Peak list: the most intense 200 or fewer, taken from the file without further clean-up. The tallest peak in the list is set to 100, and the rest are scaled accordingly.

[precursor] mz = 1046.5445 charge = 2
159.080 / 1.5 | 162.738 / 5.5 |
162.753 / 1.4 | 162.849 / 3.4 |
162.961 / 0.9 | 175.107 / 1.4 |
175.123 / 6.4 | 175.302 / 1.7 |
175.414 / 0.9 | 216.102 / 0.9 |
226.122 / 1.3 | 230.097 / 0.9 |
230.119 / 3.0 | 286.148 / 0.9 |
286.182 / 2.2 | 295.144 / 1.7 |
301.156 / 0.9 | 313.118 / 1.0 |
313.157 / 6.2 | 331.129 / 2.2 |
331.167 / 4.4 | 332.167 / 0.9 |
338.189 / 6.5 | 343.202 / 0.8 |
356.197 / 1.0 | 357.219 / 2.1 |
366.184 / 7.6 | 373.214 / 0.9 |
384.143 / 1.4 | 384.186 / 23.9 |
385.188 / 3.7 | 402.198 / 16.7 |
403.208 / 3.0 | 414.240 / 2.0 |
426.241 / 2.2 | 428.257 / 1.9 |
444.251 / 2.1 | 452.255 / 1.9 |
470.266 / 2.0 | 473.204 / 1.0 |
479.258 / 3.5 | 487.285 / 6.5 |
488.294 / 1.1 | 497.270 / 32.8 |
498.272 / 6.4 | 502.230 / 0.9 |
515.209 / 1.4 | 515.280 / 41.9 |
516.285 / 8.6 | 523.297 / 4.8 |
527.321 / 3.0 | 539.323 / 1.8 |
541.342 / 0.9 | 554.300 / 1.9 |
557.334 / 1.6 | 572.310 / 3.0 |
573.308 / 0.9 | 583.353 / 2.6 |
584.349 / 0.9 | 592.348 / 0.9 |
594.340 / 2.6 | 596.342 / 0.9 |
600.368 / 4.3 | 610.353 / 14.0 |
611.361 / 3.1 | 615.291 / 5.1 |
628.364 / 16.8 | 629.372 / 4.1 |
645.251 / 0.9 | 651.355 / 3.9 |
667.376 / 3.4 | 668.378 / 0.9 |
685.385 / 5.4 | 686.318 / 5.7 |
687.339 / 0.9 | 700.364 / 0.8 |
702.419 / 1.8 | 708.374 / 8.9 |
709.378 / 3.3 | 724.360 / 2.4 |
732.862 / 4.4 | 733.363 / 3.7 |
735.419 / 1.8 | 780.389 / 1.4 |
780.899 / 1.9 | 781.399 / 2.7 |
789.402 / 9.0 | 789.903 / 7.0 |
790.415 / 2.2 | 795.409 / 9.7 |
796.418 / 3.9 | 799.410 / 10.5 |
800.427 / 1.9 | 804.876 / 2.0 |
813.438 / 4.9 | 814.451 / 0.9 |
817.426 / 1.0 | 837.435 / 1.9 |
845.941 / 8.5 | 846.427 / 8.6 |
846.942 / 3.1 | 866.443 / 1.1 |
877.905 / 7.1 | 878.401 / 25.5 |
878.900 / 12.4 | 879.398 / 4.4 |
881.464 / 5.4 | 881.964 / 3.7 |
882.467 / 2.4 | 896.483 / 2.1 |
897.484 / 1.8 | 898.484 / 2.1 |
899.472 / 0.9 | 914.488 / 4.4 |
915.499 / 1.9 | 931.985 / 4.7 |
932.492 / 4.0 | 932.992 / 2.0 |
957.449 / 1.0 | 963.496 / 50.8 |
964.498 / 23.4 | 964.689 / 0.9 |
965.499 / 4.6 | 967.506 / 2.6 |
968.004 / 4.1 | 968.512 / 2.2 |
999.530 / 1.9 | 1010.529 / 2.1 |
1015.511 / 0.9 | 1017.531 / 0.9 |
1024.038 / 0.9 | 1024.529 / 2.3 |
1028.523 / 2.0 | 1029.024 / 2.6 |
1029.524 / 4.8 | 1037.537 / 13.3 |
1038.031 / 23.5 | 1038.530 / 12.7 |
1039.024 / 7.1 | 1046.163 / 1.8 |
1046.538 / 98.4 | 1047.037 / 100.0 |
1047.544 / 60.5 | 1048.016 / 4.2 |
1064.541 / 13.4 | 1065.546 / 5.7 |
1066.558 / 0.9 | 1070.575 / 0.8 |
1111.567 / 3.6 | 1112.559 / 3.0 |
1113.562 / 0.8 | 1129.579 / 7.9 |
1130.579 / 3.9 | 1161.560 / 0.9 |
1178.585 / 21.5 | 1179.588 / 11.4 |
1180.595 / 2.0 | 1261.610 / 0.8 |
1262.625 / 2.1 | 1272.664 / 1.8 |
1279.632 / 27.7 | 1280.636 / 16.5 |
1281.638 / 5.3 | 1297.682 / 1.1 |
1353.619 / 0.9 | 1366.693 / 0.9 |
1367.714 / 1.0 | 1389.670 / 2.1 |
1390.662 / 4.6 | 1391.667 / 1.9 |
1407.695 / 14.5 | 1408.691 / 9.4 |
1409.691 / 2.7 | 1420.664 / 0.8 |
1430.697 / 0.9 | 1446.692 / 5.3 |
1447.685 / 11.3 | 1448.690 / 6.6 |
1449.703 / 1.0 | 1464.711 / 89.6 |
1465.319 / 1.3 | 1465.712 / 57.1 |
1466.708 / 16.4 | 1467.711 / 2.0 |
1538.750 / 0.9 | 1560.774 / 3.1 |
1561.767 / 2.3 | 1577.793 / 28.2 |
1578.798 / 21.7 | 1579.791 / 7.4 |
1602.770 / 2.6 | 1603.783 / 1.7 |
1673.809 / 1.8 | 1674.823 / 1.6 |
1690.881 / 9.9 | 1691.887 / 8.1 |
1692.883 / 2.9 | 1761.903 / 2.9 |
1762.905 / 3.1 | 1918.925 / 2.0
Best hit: SAATALIGQTNTPASGGAK[Carbamidomethyl]YR
Chance of being right: 70%
Ions assigned:
523.30	y3 +K[Carbamidomethyl]YR
594.34	y4 +A
651.36	y5 +G
708.37	y6 +G
795.41	y7 +S
866.44	y8 +A
963.50	y9 +P
1064.54	y10 +T
1178.59	y11 +N
1279.63	y12 +T
1407.70	y13 +Q
1464.71	y14 +G
732.86	y14(2+)
1577.79	y15 +I
789.40	y15(2+)
1690.88	y16 +L
845.94	y16(2+)
1761.90	y17 +A
881.46	y17(2+)
931.99	y18(2+) +T
967.51	y19(2+) +A
402.20	b5
515.28	b6 +L
628.36	b7 +I
685.39	b8 +G
813.44	b9 +Q
914.49	b10 +T
1028.52	b11 +N
1129.58	b12 +T
1297.68	b14 +PA
1161.56	y11-NH3
1261.61	y12-H2O
1389.67	y13-H2O
1390.66	y13-NH3
1446.69	y14-H2O
1447.69	y14-NH3
1560.77	y15-NH3
780.39	y15-H2O(2+)
837.44	y16-NH3(2+)
384.19	b5-H2O
497.27	b6-H2O
610.35	b7-H2O
667.38	b8-H2O
896.48	b10-H2O
1010.53	b11-H2O
1111.57	b12-H2O
1366.69	b15-H2O
487.29	a6
600.37	a7
1037.54	parent-H2O(2+)
1038.03	parent-NH3(2+)
1046.54	parent(2+)
385.19	b5-H2O+i
498.27	b6-H2O+i
516.29	b6+i
611.36	b7-H2O+i
629.37	b7+i
668.38	b8-H2O+i
709.38	y6+i
733.36	y14(2+)+i
789.90	y15(2+)+i
796.42	y7+i
881.96	y17(2+)+i
882.47	y17(2+)+2i
897.48	b10-H2O+i
898.48	b10-H2O+2i
915.50	b10+i
932.49	y18(2+)+i
932.99	y18(2+)+2i
964.50	y9+i
965.50	y9+2i
968.00	y19(2+)+i
968.51	y19(2+)+2i
1038.53	parent-NH3(2+)+i
1039.02	parent-NH3(2+)+2i
1047.04	parent(2+)+i
1047.54	parent(2+)+2i
1065.55	y10+i
1066.56	y10+2i
1130.58	b12+i
1179.59	y11+i
1180.60	y11+2i
1280.64	y12+i
1281.64	y12+2i
1391.67	y13-NH3+i
1408.69	y13+i
1409.69	y13+2i
1448.69	y14-NH3+i
1449.70	y14-NH3+2i
1465.71	y14+i
1466.71	y14+2i
1467.71	y14+3i
1561.77	y15-NH3+i
1578.80	y15+i
1579.79	y15+2i
1691.89	y16+i
1692.88	y16+2i
1762.91	y17+i

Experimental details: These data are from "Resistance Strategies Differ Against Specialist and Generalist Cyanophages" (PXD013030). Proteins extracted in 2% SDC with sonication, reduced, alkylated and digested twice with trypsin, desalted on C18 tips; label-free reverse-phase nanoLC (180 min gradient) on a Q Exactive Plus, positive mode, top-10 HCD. Experimental condition: organism: Synechococcus; treatment: cyanophage infection. Protein cleavage by trypsin. Fragment ions were generated by HCD.